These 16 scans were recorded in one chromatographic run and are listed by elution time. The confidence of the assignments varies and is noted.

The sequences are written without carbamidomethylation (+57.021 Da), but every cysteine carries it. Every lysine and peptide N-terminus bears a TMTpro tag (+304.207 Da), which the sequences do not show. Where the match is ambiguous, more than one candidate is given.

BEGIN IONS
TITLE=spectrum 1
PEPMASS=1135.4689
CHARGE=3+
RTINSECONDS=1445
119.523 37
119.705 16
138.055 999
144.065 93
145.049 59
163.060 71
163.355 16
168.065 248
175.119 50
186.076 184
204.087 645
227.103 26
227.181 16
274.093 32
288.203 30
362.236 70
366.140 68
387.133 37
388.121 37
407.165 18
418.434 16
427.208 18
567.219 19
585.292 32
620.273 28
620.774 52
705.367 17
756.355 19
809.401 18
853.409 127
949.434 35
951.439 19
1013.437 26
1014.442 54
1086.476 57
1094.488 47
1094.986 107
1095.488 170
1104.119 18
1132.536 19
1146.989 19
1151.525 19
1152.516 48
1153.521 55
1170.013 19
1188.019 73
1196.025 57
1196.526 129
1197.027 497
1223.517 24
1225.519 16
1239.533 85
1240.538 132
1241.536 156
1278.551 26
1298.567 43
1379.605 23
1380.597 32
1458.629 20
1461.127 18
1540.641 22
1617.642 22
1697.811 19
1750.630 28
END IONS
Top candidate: GPN(+1216.42)CSEPECPGNCHLR
Certainty: high
Mods: an N-glycan of composition HexNAc2Hex5 on N3; Matched intensity: 64%; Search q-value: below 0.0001; Organism: Homo sapiens; Measured neutral mass: 3403.385 Da
Peaks accounted for:
* 138.06 = ox HexNAc fragment
* 144.07 = ox HexNAc fragment
* 168.07 = ox HexNAc-2H2O
* 175.12 = y1
* 186.08 = ox HexNAc-H2O
* 204.09 = ox HexNAc
* 227.10 = internal-EP
* 288.20 = y2
* 362.24 = b1
* 366.14 = ox HexHexNAc
* 387.13 = internal-PEC
* 427.21 = y7(2+)
* 585.29 = y4
* 620.27 = y10(2+)
* 756.36 = y6
* 853.41 = y7
* 949.43 = b6
* 1013.44 = y8
* 1094.49 = Y0(2+)
* 1094.99 = Y0(2+) M+1
* 1095.49 = Y0(2+) M+2
* 1196.03 = Y1(2+)
* 1196.53 = Y1(2+) M+1
* 1239.53 = y10
* 1540.64 = Y5(2+)

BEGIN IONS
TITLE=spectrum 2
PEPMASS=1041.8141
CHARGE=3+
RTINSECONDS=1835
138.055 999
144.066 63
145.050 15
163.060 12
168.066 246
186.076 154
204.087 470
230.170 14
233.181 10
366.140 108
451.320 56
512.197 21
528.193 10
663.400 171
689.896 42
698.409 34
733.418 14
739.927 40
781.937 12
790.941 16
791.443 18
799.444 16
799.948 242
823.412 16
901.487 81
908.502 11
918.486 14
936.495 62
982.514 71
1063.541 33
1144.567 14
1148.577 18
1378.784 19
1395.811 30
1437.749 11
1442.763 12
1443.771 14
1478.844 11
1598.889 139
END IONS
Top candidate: N(+1727.61)NSIPDK
Certainty: high
Mods: an N-glycan of composition HexNAc3Hex6Fuc1 on N1; Matched intensity: 89%; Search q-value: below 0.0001; Organism: Homo sapiens; Measured neutral mass: 3122.420 Da
Peaks accounted for:
* 138.06 = ox HexNAc fragment
* 144.07 = ox HexNAc fragment
* 168.07 = ox HexNAc-2H2O
* 186.08 = ox HexNAc-H2O
* 204.09 = ox HexNAc
* 366.14 = ox HexHexNAc
* 451.32 = y1
* 512.20 = ox HexHexNAcFuc
* 528.19 = ox Hex2HexNAc
* 663.40 = y3
* 698.41 = Y0(2+)
* 733.42 = b4
* 799.95 = Y1(2+)
* 901.49 = Y2(2+)
* 982.51 = Y3(2+)
* 1063.54 = Y4(2+)
* 1144.57 = Y5(2+)
* 1395.81 = Y0
* 1598.89 = Y1

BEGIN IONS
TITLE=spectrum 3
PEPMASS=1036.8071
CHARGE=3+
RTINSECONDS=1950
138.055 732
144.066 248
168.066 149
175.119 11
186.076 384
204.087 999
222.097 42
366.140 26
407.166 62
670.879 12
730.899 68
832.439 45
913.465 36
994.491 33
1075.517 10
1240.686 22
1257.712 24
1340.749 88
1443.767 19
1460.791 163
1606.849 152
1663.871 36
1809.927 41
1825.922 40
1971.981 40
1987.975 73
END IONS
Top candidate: unidentified
Measured neutral mass: 3107.399 Da

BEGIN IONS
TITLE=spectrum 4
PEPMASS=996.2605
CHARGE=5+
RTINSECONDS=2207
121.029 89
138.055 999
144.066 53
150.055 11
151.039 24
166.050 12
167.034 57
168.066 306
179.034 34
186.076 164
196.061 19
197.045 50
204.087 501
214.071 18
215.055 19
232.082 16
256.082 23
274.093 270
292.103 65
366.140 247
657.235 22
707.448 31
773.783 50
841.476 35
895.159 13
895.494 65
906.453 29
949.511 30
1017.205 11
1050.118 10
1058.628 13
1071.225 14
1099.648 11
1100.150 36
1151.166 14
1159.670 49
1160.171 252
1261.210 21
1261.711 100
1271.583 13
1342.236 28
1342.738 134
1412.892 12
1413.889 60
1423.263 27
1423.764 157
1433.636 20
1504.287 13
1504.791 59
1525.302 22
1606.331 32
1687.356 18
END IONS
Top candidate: none found
Measured neutral mass: 4976.266 Da

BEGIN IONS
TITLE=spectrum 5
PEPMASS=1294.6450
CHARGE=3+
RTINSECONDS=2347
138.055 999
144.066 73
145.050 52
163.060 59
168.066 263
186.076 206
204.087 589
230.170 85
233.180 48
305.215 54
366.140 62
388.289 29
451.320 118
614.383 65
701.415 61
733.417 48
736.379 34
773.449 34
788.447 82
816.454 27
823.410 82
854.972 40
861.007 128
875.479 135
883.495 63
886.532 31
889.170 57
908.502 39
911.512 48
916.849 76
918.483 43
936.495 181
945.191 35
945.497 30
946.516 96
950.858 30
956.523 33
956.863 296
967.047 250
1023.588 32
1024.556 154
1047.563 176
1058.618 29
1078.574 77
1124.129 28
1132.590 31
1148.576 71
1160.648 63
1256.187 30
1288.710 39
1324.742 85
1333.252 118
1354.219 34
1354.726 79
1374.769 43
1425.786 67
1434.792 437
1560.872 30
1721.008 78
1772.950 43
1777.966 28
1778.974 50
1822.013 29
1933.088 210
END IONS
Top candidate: N(+1216.42)NSIPDKQITASSSYK
Certainty: high
Mods: an N-glycan of composition HexNAc2Hex5 on N1; Matched intensity: 76%; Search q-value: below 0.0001; Organism: Homo sapiens; Measured neutral mass: 3880.913 Da
Peaks accounted for:
* 138.06 = ox HexNAc fragment
* 144.07 = ox HexNAc fragment
* 168.07 = ox HexNAc-2H2O
* 186.08 = ox HexNAc-H2O
* 204.09 = ox HexNAc
* 305.22 = cleaved tag
* 366.14 = ox HexHexNAc
* 451.32 = y1
* 614.38 = y2
* 701.42 = y3
* 733.42 = b4
* 773.45 = internal-PDKQ
* 788.45 = y4
* 861.01 = y10(2+)
* 875.48 = y5
* 886.53 = internal-PDKQI
* 889.17 = Y0(3+)
* 945.50 = b6
* 946.52 = y6
* 956.86 = Y1(3+)
* 967.05 = y12(2+)
* 1023.59 = y13(2+)
* 1024.56 = Y2(3+)
* 1047.56 = y7
* 1078.57 = Y3(3+)
* 1124.13 = y15(2+)
* 1132.59 = Y4(3+)
* 1160.65 = y8
* 1288.71 = y9
* 1333.25 = Y0(2+)
* 1434.79 = Y1(2+)
* 1721.01 = y10
* 1933.09 = y12

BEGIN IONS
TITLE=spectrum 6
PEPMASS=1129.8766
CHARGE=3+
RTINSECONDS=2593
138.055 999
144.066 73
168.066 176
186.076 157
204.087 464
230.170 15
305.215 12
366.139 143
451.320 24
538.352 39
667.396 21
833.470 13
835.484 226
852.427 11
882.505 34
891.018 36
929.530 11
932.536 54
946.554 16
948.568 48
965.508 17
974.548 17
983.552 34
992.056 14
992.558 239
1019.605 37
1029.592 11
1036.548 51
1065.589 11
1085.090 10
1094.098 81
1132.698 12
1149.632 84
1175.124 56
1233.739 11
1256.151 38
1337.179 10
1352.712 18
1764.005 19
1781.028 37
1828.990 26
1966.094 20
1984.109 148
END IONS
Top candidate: N(+1606.59)ETLALPAESK
Certainty: high
Mods: an N-glycan of composition HexNAc4Hex4Fuc1 on N1; Matched intensity: 88%; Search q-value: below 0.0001; Organism: Homo sapiens; Measured neutral mass: 3386.608 Da
Peaks accounted for:
* 138.06 = ox HexNAc fragment
* 144.07 = ox HexNAc fragment
* 168.07 = ox HexNAc-2H2O
* 186.08 = ox HexNAc-H2O
* 204.09 = ox HexNAc
* 305.22 = cleaved tag
* 366.14 = ox HexHexNAc
* 451.32 = y1
* 538.35 = y2
* 667.40 = y3
* 833.47 = b5
* 835.48 = y5
* 891.02 = Y0(2+)
* 929.53 = b6-NH3
* 946.55 = b6
* 948.57 = y6
* 992.56 = Y1(2+)
* 1019.61 = y7
* 1065.59 = Y1+Fuc(2+)
* 1094.10 = Y2(2+)
* 1132.70 = y8
* 1175.12 = Y3(2+)
* 1233.74 = y9
* 1256.15 = Y4(2+)
* 1337.18 = Y5(2+)
* 1781.03 = Y0
* 1984.11 = Y1

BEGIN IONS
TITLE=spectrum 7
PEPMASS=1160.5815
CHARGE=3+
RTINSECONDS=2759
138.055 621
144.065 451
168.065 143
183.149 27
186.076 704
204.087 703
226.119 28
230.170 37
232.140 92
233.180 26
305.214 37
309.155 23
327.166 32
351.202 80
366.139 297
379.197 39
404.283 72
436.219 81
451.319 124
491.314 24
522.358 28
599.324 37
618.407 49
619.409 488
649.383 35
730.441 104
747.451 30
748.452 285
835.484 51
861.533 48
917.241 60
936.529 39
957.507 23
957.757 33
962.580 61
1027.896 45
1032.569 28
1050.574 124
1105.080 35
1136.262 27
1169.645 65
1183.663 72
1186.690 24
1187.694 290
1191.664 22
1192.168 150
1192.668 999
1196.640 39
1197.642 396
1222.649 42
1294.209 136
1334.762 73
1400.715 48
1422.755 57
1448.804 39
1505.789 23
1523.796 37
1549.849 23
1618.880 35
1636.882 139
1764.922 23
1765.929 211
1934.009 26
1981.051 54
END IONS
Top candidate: VSGTVSTNFPQTIEPAK with O-linked sugar of composition HexNAc3Hex3 (+1095.397 Da) (unlocalised)
Certainty: high
Measured neutral mass: 3478.723 Da
Peaks accounted for:
* 138.06 = ox HexNAc fragment
* 144.07 = ox HexNAc fragment
* 168.07 = ox HexNAc-2H2O
* 186.08 = ox HexNAc-H2O
* 204.09 = ox HexNAc
* 226.12 = internal-PQ
* 305.21 = cleaved tag
* 309.16 = internal-PQT-H2O
* 327.17 = internal-PQT
* 366.14 = ox HexHexNAc
* 404.28 = b1
* 451.32 = y1
* 491.31 = b2
* 522.36 = y2
* 619.41 = y3
* 649.38 = b4
* 730.44 = b5-H2O
* 748.45 = b5
* 835.48 = b6
* 861.53 = y5
* 936.53 = b7
* 962.58 = y6
* 1032.57 = b8-H2O
* 1050.57 = b8
* 1169.65 = a9
* 1187.69 = y8
* 1192.67 = Y0(2+)
* 1197.64 = b9
* 1294.21 = Y1(2+)
* 1334.76 = y9
* 1422.76 = b11
* 1448.80 = y10
* 1505.79 = b12-H2O
* 1523.80 = b12
* 1549.85 = y11
* 1618.88 = b13-H2O
* 1636.88 = b13
* 1765.93 = b14
* 1934.01 = b16
* 1981.05 = y16

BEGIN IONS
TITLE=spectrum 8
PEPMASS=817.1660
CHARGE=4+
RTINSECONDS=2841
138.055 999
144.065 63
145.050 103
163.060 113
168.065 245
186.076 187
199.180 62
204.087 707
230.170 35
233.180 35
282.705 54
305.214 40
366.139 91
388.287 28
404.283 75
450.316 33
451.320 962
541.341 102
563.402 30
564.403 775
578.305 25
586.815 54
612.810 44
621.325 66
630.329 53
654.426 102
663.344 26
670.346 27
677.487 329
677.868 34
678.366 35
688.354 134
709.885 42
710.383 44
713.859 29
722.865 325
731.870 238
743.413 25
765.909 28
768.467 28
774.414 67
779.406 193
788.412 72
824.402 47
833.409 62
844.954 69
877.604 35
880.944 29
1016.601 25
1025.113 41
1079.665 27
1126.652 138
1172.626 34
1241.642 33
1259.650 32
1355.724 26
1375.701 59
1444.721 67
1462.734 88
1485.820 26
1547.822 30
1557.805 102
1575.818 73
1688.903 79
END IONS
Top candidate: VHIN(+1216.42)TTSDSILLK
Certainty: high
Mods: an N-glycan of composition HexNAc2Hex5 on N4; Matched intensity: 69%; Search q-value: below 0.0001; Organism: Homo sapiens; Measured neutral mass: 3264.635 Da
Peaks accounted for:
* 138.06 = ox HexNAc fragment
* 144.07 = ox HexNAc fragment
* 168.07 = ox HexNAc-2H2O
* 186.08 = ox HexNAc-H2O
* 204.09 = ox HexNAc
* 282.71 = y2(2+)
* 305.21 = cleaved tag
* 366.14 = ox HexHexNAc
* 404.28 = b1
* 451.32 = y1
* 541.34 = b2
* 564.40 = y2
* 578.31 = b8-NH3(2+)
* 586.82 = b8(2+)
* 621.33 = b9-H2O(2+)
* 630.33 = b9(2+)
* 654.43 = b3
* 677.49 = y3
* 677.87 = b10-H2O(2+)
* 678.37 = b10-NH3(2+)
* 743.41 = b11(2+)
* 768.47 = b4
* 877.60 = y5
* 1025.11 = Y0(2+)
* 1079.67 = y7
* 1126.65 = Y1(2+)
* 1172.63 = b8
* 1241.64 = b9-H2O
* 1259.65 = b9
* 1355.72 = b10-NH3
* 1485.82 = b11

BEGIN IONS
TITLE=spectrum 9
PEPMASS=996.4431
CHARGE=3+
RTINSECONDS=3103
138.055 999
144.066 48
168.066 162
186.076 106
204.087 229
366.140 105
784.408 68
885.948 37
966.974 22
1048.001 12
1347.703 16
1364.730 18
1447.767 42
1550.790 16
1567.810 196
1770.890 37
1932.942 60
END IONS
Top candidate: no peptide assigned
Measured neutral mass: 2986.307 Da

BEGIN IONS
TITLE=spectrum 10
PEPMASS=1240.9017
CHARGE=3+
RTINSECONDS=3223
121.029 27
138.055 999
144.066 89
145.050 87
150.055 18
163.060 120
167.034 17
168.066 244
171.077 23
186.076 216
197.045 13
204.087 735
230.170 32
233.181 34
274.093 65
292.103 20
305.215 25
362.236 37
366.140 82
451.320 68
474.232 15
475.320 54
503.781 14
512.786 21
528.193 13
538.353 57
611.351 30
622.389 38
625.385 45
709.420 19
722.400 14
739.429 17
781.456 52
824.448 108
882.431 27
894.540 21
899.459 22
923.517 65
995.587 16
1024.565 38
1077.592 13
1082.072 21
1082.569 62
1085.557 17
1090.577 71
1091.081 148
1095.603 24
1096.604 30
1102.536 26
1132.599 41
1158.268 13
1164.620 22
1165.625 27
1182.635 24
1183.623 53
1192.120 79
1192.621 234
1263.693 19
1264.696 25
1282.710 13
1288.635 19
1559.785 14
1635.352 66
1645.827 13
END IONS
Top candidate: GIFSDVTASVCNSSK carrying about 1541 Da of N-glycan of unsettled composition
Certainty: high
Measured neutral mass: 3719.683 Da
Peaks accounted for:
* 138.06 = ox HexNAc fragment
* 144.07 = ox HexNAc fragment
* 168.07 = ox HexNAc-2H2O
* 186.08 = ox HexNAc-H2O
* 204.09 = ox HexNAc
* 305.22 = cleaved tag
* 362.24 = b1
* 366.14 = ox HexHexNAc
* 451.32 = y1
* 475.32 = b2
* 528.19 = ox Hex2HexNAc
* 538.35 = y2
* 622.39 = b3
* 625.39 = y3
* 709.42 = b4
* 722.40 = y4-NH3
* 739.43 = y4
* 824.45 = b5
* 882.43 = y5-NH3
* 899.46 = y5
* 923.52 = b6
* 1024.57 = b7
* 1077.59 = b8-H2O
* 1085.56 = y7
* 1090.58 = Y0(2+)
* 1091.08 = Y0(2+) M+1
* 1095.60 = b8
* 1096.60 = b8 M+1
* 1164.62 = b9-H2O
* 1165.63 = b9-H2O M+1
* 1182.64 = b9
* 1192.12 = Y1(2+)
* 1263.69 = b10-H2O
* 1264.70 = b10-H2O M+1

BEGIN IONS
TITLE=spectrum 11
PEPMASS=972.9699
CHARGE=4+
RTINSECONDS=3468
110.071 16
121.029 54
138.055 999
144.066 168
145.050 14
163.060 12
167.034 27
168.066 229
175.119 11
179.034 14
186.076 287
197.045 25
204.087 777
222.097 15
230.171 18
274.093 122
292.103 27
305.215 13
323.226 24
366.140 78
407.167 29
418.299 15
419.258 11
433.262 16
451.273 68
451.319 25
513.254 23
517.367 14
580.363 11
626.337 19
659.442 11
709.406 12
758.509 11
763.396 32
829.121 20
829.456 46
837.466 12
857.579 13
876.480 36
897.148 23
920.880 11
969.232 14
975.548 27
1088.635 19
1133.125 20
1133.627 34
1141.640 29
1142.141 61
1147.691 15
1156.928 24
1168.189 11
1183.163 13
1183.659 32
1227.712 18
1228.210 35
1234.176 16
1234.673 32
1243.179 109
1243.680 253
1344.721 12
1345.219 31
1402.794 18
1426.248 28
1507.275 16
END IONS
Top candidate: NSFNISNLLVLHLSHNR with an N-glycan of about 1607 Da, composition not settled
Certainty: high
Measured neutral mass: 3887.850 Da
Peaks accounted for:
* 110.07 = immonium H
* 138.06 = ox HexNAc fragment
* 144.07 = ox HexNAc fragment
* 168.07 = ox HexNAc-2H2O
* 175.12 = y1
* 186.08 = ox HexNAc-H2O
* 204.09 = ox HexNAc
* 305.22 = cleaved tag
* 366.14 = ox HexHexNAc
* 419.26 = b1
* 513.25 = y4
* 626.34 = y5
* 763.40 = y6
* 829.12 = Y1(3+)
* 829.46 = Y1(3+) M+1
* 876.48 = y7
* 975.55 = y8
* 1088.64 = y9
* 1141.64 = Y0(2+)
* 1142.14 = Y0(2+) M+1
* 1243.18 = Y1(2+)
* 1243.68 = Y1(2+) M+1
* 1344.72 = Y2(2+)
* 1345.22 = Y2(2+) M+1
* 1402.79 = y12

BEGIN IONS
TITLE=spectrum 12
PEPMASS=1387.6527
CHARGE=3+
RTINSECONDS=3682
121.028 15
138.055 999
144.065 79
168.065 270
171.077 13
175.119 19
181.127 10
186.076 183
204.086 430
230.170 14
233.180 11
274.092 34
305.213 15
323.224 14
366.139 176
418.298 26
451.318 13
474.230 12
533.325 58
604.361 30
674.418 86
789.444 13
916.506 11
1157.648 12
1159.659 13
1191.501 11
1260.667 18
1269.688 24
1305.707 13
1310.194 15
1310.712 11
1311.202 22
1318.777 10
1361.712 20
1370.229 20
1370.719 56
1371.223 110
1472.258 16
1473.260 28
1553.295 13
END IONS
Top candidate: no peptide assigned
Measured neutral mass: 4159.936 Da

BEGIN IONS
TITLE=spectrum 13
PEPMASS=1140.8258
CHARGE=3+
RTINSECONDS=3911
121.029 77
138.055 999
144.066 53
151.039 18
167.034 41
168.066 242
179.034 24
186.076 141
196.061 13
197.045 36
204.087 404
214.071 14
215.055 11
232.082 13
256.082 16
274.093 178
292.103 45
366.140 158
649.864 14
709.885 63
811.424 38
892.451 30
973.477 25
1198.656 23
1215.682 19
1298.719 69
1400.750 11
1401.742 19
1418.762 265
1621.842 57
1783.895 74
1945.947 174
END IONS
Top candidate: unidentified
Measured neutral mass: 3419.456 Da

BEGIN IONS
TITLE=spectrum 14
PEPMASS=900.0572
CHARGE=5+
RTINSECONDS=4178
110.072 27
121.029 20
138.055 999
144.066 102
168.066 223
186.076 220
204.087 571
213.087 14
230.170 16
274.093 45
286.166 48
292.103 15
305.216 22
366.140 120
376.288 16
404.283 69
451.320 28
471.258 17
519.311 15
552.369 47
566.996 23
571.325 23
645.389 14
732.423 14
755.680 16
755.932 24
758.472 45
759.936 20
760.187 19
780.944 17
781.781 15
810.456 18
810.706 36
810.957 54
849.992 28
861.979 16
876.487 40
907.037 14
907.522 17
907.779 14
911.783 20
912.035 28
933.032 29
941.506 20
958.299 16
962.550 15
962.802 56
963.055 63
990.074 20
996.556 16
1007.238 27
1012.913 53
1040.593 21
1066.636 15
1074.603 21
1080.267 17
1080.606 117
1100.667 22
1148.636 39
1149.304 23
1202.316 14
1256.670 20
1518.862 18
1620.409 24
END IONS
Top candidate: no confident match
Measured neutral mass: 4495.250 Da

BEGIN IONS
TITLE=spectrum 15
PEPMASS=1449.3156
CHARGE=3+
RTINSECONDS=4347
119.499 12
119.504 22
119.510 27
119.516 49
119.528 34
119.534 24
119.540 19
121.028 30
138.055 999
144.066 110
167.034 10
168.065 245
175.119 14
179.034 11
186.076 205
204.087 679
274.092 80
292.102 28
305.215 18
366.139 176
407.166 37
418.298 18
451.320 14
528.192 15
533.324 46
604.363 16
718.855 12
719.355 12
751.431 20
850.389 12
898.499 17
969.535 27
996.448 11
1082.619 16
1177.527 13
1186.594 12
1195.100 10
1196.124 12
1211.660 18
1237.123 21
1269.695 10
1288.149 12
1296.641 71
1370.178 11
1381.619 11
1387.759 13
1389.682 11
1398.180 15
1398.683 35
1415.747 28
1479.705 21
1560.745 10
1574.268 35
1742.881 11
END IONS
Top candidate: LDAFFALEGFPTEPN(+1954.70)SSSR isolated at M+2
Certainty: high
Mods: an N-glycan of composition HexNAc5Hex4NeuAc1 on N15; Matched intensity: 85%; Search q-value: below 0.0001; Organism: Homo sapiens; Measured neutral mass: 4344.925 Da (M+2 peak)
Peaks accounted for:
* 138.06 = ox HexNAc fragment
* 144.07 = ox HexNAc fragment
* 168.07 = ox HexNAc-2H2O
* 175.12 = y1
* 186.08 = ox HexNAc-H2O
* 204.09 = ox HexNAc
* 274.09 = ox NeuAc-H2O
* 292.10 = ox NeuAc
* 305.22 = cleaved tag
* 366.14 = ox HexHexNAc
* 418.30 = b1
* 528.19 = ox Hex2HexNAc
* 533.32 = b2
* 604.36 = b3
* 751.43 = b4
* 898.50 = b5
* 969.54 = b6
* 1082.62 = b7
* 1195.10 = Y0(2+)
* 1211.66 = b8
* 1296.64 = Y1(2+)
* 1387.76 = a10
* 1398.18 = Y2(2+)
* 1398.68 = Y2(2+) M+1
* 1415.75 = b10
* 1742.88 = b13

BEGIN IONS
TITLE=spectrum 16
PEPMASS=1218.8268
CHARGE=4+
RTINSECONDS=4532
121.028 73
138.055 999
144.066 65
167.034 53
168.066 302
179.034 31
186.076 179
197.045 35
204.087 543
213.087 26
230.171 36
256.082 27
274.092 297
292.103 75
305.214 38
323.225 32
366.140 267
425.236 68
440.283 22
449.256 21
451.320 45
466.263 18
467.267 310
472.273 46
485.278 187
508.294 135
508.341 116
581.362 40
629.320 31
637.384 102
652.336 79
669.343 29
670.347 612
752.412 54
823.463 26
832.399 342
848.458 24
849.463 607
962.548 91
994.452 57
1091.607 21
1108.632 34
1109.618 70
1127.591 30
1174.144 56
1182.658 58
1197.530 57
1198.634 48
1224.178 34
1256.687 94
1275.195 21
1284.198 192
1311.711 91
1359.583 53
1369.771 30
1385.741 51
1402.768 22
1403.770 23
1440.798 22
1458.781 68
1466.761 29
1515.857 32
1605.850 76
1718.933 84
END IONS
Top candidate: YLGNATAIFFLPDEGK plus an N-glycan near 2508 Da; its composition is open
Certainty: high
Measured neutral mass: 4871.278 Da
Peaks accounted for:
* 138.06 = ox HexNAc fragment
* 144.07 = ox HexNAc fragment
* 168.07 = ox HexNAc-2H2O
* 186.08 = ox HexNAc-H2O
* 204.09 = ox HexNAc
* 213.09 = internal-PD
* 305.21 = cleaved tag
* 366.14 = ox HexHexNAc
* 425.24 = y5(2+)
* 440.28 = a1
* 451.32 = y1
* 508.34 = y2
* 581.36 = b2
* 637.38 = y3
* 823.46 = b5
* 849.46 = y5
* 962.55 = y6
* 1091.61 = b8-NH3
* 1108.63 = b8
* 1109.62 = y7
* 1182.66 = Y0(2+)
* 1256.69 = y8
* 1284.20 = Y1(2+)
* 1369.77 = y9
* 1385.74 = b10-NH3
* 1402.77 = b10
* 1403.77 = b10 M+1
* 1440.80 = y10
* 1466.76 = Y3(2+)
* 1515.86 = b11

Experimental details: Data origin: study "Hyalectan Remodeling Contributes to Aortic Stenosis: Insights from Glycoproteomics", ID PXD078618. The origin of the sample is Homo sapiens. Recorded for this sample: material: aortic valve leaflet; extract: guanidine HCl extract, glycopeptide enriched (HILIC-Z); multiplexed groups: control valve, noncalcified and calcified regions of diseased valve, pooled reference. Cleaved with trypsin. Precursors were fragmented using HCD; instrument: Orbitrap Ascend.